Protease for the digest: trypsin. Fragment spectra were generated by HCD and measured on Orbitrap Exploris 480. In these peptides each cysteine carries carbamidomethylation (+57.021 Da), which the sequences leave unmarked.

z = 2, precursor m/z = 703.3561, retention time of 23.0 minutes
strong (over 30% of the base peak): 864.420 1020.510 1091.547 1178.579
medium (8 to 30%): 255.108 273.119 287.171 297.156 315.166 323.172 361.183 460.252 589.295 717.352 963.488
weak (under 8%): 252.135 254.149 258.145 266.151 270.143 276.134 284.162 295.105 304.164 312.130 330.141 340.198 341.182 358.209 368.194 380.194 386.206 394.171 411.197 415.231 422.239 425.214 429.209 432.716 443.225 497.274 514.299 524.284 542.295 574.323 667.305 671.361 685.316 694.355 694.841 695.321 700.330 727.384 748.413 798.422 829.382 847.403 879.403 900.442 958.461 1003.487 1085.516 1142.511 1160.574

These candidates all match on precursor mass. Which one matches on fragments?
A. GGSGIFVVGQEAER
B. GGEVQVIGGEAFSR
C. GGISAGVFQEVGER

Which one? C, GGISAGVFQEVGER. Counting the matched b and y ions gives 1 for A, 0 for B and 15 for C.

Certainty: 0.99
Peak labels: {"258.145": "int GIS", "276.134": "int FQ", "287.171": "a4", "297.156": "b4-H2O", "304.164": "y2", "315.166": "b4", "358.209": "a5", "361.183": "y3", "368.194": "b5-H2O", "386.206": "b5", "415.231": "a6", "425.214": "b6-H2O", "432.716": "y7++", "443.225": "b6", "460.252": "y4", "514.299": "a7", "524.284": "b7-H2O", "542.295": "b7", "589.295": "y5", "694.355": "prec-H2O++", "694.841": "prec-NH3++", "700.330": "y6-NH3", "717.352": "y6", "864.420": "y7", "963.488": "y8", "1003.487": "y9-NH3", "1020.510": "y9", "1085.516": "b12-NH3", "1091.547": "y10", "1160.574": "y11-H2O", "1178.579": "y11"}